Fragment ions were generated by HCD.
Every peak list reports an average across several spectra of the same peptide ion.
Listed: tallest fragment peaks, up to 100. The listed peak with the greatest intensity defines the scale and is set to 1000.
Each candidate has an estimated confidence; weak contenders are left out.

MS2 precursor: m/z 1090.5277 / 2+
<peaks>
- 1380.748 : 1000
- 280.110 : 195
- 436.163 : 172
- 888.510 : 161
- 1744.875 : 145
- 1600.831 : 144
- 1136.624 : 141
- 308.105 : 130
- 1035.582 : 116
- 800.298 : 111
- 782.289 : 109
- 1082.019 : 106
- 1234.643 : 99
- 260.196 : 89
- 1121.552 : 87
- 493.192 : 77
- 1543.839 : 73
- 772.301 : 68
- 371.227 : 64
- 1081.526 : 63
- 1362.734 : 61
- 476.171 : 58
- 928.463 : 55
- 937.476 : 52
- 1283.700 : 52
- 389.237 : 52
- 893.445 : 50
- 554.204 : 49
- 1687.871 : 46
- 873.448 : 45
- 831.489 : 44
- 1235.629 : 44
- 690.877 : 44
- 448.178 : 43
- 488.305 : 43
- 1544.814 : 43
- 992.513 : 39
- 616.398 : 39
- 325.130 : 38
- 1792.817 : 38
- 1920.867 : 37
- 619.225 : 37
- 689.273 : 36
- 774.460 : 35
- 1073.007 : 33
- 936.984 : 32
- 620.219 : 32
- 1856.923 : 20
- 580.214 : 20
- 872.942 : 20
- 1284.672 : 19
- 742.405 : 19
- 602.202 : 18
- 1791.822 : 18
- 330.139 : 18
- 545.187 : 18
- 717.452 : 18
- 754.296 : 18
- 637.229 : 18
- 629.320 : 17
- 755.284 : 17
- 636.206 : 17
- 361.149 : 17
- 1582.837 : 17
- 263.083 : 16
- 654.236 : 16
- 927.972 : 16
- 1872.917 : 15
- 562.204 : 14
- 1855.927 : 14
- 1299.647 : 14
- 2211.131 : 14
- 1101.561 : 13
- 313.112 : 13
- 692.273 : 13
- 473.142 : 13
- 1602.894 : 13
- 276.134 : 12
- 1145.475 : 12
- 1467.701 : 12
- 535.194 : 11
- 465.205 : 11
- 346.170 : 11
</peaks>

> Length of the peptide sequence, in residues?
Number of residues: 20.

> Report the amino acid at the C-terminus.
K (lysine).

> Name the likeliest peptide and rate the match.
#1 C(+57.02)FQGSGYPFTFGGGTKVEIK (almost certain, 99%)

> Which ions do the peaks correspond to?
1380.748 y13, 280.110 a2, 436.163 b3, 888.510 y9, 1744.875 y17, 1600.831 y15, 1136.624 y11, 308.105 b2, 1035.582 y10, 800.298 b7, 782.289 b7-18, 1082.019 prec-17^2, 260.196 y2, 493.192 b4, 772.301 a7, 371.227 y3-18, 1081.526 prec-18^2, 1362.734 y13-18, 928.463 y18-17^2, 937.476 y18^2 13C, 1283.700 y12, 389.237 y3, 1687.871 y16, 831.489 y8, 690.877 y13^2, 488.305 y4, 616.398 y5, 1792.817 b17 13C, 1920.867 b18, 619.225 b6-18, 774.460 y7, 936.984 y18^2, 620.219 b6-17, 1856.923 y18-17 13C, 580.214 b5, 872.942 y17^2, 1791.822 b17, 330.139 internal-QGSG, 717.452 y6, 637.229 b6, 1582.837 y15-18, 927.972 y18-18^2, 1872.917 y18, 562.204 b5-18, 1855.927 y18-17, 276.134 internal-FQ, 1145.475 b10, 465.205 internal-GYPF, 346.170 internal-PFT

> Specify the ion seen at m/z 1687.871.
m/z 1687.871: y16, the last 16 residues (SGYPFTFGGGTKVEIK), charge 1+.

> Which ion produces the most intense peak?
m/z 1380.748 is labelled y13, which refers to the last 13 residues (PFTFGGGTKVEIK), charge 1+.

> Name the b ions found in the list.
b2, b3, b4, b5, b6, b7, b10, b17 and b18.

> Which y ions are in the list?
y2, y3, y4, y5, y6, y7, y8, y9, y10, y11, y12, y13, y15, y16, y17 and y18.